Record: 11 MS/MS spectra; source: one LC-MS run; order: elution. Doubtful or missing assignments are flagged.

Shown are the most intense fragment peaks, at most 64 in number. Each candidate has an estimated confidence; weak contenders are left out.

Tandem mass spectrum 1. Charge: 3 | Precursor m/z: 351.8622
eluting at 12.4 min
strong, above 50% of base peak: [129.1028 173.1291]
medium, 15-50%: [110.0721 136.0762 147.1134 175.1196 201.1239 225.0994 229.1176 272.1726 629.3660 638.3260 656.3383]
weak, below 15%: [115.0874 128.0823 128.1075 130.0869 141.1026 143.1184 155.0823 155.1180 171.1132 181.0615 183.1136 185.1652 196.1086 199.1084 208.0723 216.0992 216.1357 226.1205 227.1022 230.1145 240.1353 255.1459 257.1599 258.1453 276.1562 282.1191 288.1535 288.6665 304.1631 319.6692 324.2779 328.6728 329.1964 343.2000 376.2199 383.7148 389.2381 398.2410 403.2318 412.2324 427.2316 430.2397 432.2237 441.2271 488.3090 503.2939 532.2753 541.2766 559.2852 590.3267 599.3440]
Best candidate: unassigned

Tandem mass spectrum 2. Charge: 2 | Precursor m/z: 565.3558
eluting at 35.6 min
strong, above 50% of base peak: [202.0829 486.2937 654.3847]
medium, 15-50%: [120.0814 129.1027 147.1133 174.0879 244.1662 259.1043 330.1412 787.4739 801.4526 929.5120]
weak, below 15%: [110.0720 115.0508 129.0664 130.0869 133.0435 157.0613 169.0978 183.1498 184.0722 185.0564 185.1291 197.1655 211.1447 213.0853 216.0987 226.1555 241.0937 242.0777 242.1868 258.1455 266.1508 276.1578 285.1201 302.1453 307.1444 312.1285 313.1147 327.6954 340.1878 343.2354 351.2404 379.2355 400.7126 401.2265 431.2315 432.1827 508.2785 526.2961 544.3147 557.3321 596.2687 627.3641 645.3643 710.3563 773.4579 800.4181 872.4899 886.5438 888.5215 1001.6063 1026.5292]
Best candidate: KLTPIGYIPK
Confidence: 90%
Assigned peaks:
| m/z | ion |
|---|---|
| 129.1027 | y1-H2O |
| 244.1662 | y2 |
| 147.1133 | y1 |
| 787.4739 | y7 |
| 888.5215 | y8 |
| 226.1555 | y2-H2O |
| 130.0869 | y1-NH3 |
| 242.1868 | b2 |
| 886.5438 | b8 |
| 343.2354 | b3 |
| 773.4579 | b7 |
| 1001.6063 | y9 |

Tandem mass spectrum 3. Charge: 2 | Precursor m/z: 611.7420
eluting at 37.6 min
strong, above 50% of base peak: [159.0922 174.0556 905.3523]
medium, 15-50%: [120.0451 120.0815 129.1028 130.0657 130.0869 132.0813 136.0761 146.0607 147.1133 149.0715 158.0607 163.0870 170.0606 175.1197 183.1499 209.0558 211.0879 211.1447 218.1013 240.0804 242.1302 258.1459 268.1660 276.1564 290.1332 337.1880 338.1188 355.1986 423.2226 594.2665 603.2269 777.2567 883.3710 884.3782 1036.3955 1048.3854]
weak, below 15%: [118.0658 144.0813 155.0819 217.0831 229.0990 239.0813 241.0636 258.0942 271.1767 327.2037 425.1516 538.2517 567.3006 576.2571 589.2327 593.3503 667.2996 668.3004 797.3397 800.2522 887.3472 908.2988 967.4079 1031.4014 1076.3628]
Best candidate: WMSEEDFEK with a sodium ion in place of a proton (+21.982 Da); the site is not settled
Confidence: 90%
Assigned peaks:
| m/z | ion |
|---|---|
| 159.0922 | imm(W) |
| 905.3523 | y7 |
| 147.1133 | y1 |
| 1036.3955 | y8 |
| 130.0869 | y1-NH3 |
| 129.1028 | y1-H2O |
| 423.2226 | y3 |
| 120.0815 | imm(F) |
| 290.1332 | a2 |
| 258.1459 | y2-H2O |
| 276.1564 | y2 |
| 603.2269 | precursor-NH3^2+ |
| 538.2517 | y4 |
| 800.2522 | b6 |
| 667.2996 | y5 |
| 1076.3628 | b8 |
| 887.3472 | y7-H2O |

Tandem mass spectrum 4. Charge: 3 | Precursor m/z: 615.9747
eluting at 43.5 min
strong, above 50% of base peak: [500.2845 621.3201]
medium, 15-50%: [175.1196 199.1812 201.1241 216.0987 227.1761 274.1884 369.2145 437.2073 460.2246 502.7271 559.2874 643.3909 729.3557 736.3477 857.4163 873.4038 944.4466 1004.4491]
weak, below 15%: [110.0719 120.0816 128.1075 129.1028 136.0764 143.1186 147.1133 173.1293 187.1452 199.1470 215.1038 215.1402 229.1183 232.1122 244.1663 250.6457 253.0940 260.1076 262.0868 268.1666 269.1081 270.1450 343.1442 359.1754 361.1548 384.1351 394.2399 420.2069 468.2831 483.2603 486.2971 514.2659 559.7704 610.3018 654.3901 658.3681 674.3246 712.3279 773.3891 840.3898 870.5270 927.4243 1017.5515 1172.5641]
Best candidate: unidentified

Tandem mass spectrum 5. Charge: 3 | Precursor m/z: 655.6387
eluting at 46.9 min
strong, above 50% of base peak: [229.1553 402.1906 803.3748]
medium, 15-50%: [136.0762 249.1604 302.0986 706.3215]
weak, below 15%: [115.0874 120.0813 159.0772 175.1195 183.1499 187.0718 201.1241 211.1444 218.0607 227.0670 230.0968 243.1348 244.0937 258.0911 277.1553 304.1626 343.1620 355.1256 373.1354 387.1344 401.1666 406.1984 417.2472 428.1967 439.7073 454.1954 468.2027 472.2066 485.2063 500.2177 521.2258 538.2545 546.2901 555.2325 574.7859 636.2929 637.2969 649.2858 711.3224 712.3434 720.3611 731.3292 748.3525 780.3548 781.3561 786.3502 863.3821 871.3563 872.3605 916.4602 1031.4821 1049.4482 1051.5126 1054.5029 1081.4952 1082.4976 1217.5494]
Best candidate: YLEDQVN[Deamidated]ADLPC[Carbamidomethyl]EIER
Confidence: 99%
Assigned peaks:
| m/z | ion |
|---|---|
| 803.3748 | y6 |
| 402.1906 | y6^2+ |
| 706.3215 | y5 |
| 302.0986 | int(N[Deamidated]AD) |
| 136.0762 | imm(Y) |
| 249.1604 | a2 |
| 175.1195 | y1 |
| 546.2901 | y4 |
| 1031.4821 | y8 |
| 277.1553 | b2 |
| 649.2858 | b5 |
| 183.1499 | int(LP-CO) |
| 748.3525 | b6 |
| 244.0937 | int(DQ) |
| 417.2472 | y3 |
| 258.0911 | int(PC[Carbamidomethyl]) |
| 355.1256 | int(EDQ-H2O) |
| 187.0718 | int(N[Deamidated]A) |
| 373.1354 | int(EDQ) |
| 916.4602 | y7 |
| 387.1344 | int(PC[Carbamidomethyl]E) |
| 1049.4482 | b9 |
| 159.0772 | int(N[Deamidated]A-CO) |
| 521.2258 | b4 |
| 1217.5494 | y10 |
| 230.0968 | int(PC[Carbamidomethyl]-CO) |
| 406.1984 | b3 |
| 343.1620 | int(DQV) |
| 401.1666 | int(VN[Deamidated]AD) |
| 304.1626 | y2 |
| 786.3502 | y6-NH3 |
| 472.2066 | int(EDQV) |
| 720.3611 | a6 |
| 780.3548 | y13^2+ |
| 211.1444 | int(LP) |
| 500.2177 | int(LPC[Carbamidomethyl]E) |
| 863.3821 | b7 |
| 731.3292 | b6-NH3 |
| 243.1348 | int(LE) |

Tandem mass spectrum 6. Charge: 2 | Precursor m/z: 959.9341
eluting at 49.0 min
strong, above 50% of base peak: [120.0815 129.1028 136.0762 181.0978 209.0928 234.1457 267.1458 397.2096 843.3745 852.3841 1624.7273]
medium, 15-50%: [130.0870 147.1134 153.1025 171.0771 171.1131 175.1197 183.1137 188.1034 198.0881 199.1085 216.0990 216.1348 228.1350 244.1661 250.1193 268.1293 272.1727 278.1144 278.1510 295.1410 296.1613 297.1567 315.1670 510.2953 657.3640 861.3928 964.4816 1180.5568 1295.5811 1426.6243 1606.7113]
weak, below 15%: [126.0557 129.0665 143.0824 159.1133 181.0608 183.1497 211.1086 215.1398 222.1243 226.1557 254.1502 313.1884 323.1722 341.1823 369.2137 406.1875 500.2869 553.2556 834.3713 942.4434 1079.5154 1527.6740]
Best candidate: NT[Dehydrated]PPTMDTDGSYFLYSK
Confidence: 70%
Alternatives: NTPPT[Dehydrated]MDTDGSYFLYSK, 10%; other, 20%
Assigned peaks, assuming the first:
| m/z | ion |
|---|---|
| 852.3841 | y15-H2O^2+ |
| 234.1457 | y2 |
| 136.0762 | imm(Y) |
| 181.0978 | int(T[Dehydrated]P) |
| 397.2096 | y3 |
| 1624.7273 | y14 |
| 120.0815 | imm(F) |
| 267.1458 | a3 |
| 129.1028 | y1-H2O |
| 861.3928 | y15^2+ |
| 147.1134 | y1 |
| 510.2953 | y4 |
| 964.4816 | y8 |
| 295.1410 | b3 |
| 278.1144 | b3-NH3 |
| 1295.5811 | y11 |
| 657.3640 | y5 |
| 216.1348 | y2-H2O |
| 130.0870 | y1-NH3 |
| 1180.5568 | y10 |
| 199.1085 | int(PT) |
| 198.0881 | b2 |
| 1606.7113 | y14-H2O |
| 1426.6243 | y12 |
| 296.1613 | int(PPT) |
| 153.1025 | int(T[Dehydrated]P-CO) |
| 171.1131 | int(PT-CO) |
| 278.1510 | int(T[Dehydrated]PP) |
| 1079.5154 | y9 |
| 1527.6740 | y13 |
| 181.0608 | b2-NH3 |

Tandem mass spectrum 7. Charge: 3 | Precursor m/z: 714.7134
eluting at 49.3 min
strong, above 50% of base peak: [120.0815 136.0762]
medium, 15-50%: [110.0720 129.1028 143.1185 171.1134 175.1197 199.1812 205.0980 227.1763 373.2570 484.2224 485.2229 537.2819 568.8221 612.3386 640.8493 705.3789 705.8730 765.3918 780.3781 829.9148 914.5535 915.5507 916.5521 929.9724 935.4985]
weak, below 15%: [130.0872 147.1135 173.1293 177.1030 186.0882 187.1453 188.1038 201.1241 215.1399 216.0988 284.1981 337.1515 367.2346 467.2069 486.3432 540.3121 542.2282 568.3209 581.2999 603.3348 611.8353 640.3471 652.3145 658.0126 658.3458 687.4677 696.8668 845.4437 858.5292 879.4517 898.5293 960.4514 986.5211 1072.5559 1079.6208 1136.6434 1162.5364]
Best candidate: none found

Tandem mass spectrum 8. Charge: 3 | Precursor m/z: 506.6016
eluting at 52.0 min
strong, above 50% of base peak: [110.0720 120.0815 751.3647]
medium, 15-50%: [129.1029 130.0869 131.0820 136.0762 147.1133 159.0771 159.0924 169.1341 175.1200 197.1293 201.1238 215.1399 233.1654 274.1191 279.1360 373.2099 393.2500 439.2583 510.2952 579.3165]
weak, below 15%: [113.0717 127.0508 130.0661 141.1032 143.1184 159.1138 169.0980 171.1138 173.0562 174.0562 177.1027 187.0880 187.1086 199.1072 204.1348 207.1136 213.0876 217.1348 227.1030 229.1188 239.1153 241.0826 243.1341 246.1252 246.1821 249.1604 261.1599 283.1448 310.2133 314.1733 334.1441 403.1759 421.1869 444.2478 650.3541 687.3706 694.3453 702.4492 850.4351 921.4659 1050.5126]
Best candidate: GTPVLEAVGDGEFVK
Confidence: 99%
Assigned peaks:
| m/z | ion |
|---|---|
| 120.0815 | imm(F) |
| 751.3647 | y7 |
| 579.3165 | y5 |
| 147.1133 | y1 |
| 129.1029 | y1-H2O |
| 197.1293 | y3^2+ |
| 510.2952 | int(PVLEA) |
| 130.0869 | y1-NH3 |
| 159.0771 | b2 |
| 439.2583 | int(PVLE) |
| 131.0820 | a2 |
| 393.2500 | y3 |
| 694.3453 | y6 |
| 310.2133 | int(PVL) |
| 650.3541 | b7-H2O |
| 314.1733 | int(LEA) |
| 246.1821 | y2 |
| 921.4659 | y9 |
| 1050.5126 | y10 |
| 850.4351 | y8 |

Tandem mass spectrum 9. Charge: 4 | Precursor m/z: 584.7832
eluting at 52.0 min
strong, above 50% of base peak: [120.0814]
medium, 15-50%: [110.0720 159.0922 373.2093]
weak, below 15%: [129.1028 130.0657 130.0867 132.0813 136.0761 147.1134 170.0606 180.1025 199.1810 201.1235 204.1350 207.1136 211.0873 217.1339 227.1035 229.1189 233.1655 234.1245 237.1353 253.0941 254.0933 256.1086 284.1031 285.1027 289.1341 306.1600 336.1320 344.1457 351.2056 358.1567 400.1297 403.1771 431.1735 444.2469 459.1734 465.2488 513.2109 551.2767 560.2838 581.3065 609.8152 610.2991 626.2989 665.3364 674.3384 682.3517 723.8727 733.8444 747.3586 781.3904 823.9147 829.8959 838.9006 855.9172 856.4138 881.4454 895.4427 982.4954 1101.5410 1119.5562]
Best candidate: IIM[Oxidation]HDPFAM[Dioxidation]RPFFGYNFGK
Confidence: 30%
Alternatives: IIMH[Oxidation]DPFAM[Dioxidation]RPFFGYNFGK, 5%; other, 65%
Assigned peaks, assuming the first:
| m/z | ion |
|---|---|
| 120.0814 | imm(F) |
| 110.0720 | imm(H) |
| 129.1028 | y1-H2O |
| 147.1134 | y1 |
| 130.0867 | y1-NH3 |
| 204.1350 | y2 |
| 199.1810 | a2 |
| 136.0761 | imm(Y) |
| 400.1297 | int(M[Oxidation]HD) |
| 856.4138 | y14^2+ isotope |
| 351.2056 | y3 |
| 855.9172 | y14^2+ |
| 626.2989 | b5 |
| 513.2109 | int(IM[Oxidation]HD) |
| 465.2488 | y4 |
| 733.8444 | y12^2+ |

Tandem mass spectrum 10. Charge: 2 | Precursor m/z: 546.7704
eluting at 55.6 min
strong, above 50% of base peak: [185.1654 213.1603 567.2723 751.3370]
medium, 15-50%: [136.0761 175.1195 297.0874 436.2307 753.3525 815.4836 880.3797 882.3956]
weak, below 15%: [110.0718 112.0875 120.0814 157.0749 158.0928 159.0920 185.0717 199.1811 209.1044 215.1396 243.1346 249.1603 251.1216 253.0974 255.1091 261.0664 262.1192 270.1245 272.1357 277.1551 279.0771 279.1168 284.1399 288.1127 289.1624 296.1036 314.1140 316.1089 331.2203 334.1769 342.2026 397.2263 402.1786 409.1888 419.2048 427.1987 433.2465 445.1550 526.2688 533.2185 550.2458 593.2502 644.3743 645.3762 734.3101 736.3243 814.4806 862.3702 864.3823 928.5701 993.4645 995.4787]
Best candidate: unknown

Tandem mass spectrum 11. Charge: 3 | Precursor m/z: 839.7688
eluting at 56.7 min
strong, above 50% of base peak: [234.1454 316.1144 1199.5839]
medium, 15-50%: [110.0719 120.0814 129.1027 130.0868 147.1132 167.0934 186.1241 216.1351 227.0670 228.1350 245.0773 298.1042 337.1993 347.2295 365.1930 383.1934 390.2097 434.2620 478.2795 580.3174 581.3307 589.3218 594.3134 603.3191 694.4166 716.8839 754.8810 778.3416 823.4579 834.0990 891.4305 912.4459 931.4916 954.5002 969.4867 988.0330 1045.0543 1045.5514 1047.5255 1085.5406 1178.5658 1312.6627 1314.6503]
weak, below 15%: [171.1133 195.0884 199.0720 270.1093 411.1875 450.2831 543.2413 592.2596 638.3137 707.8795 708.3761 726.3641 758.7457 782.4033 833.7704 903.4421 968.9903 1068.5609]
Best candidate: EDALNLK[Carbamidomethyl]GLGHINMMELFSISK
Confidence: 60%
Alternatives: EDALNLKGLGH[Carbamidomethyl]INMMELFSISK, 10%; other, 30%
Assigned peaks, assuming the first:
| m/z | ion |
|---|---|
| 234.1454 | y2 |
| 316.1144 | b3 |
| 1199.5839 | y10 |
| 434.2620 | y4 |
| 110.0719 | imm(H) |
| 245.0773 | b2 |
| 603.3191 | b11^2+ |
| 1045.5514 | y18^2+ isotope |
| 129.1027 | y1-H2O |
| 954.5002 | y8 |
| 581.3307 | y5 |
| 147.1132 | y1 |
| 298.1042 | b3-H2O |
| 912.4459 | b16^2+ |
| 834.0990 | precursor-NH3^3+ |
| 931.4916 | y16^2+ |
| 365.1930 | int(HIN) |
| 347.2295 | y3 |
| 1045.0543 | y18^2+ |
| 823.4579 | y7 |
| 120.0814 | imm(F) |
| 694.4166 | y6 |
| 1085.5406 | y9 |
| 716.8839 | b13^2+ |
| 216.1351 | y2-H2O |
| 1312.6627 | y11 |
| 227.0670 | b2-H2O |
| 228.1350 | int(LN) |
| 594.3134 | b11-H2O^2+ |
| 969.4867 | b17^2+ isotope |
| 130.0868 | y1-NH3 |
| 988.0330 | y17^2+ |
| 167.0934 | int(GH-CO) |
| 833.7704 | precursor-H2O^3+ |
| 195.0884 | int(GH) |
| 708.3761 | b13-NH3^2+ |
| 707.8795 | b13-H2O^2+ |
| 903.4421 | b16-H2O^2+ |
| 411.1875 | b4-H2O |
| 171.1133 | int(GL) |
| 543.2413 | b5 |
| 638.3137 | b6-H2O |
| 968.9903 | b17^2+ |
| 782.4033 | b14^2+ |

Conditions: Species: Homo sapiens. The digestion used trypsin. MS2 spectra: HCD, acquired on Q Exactive.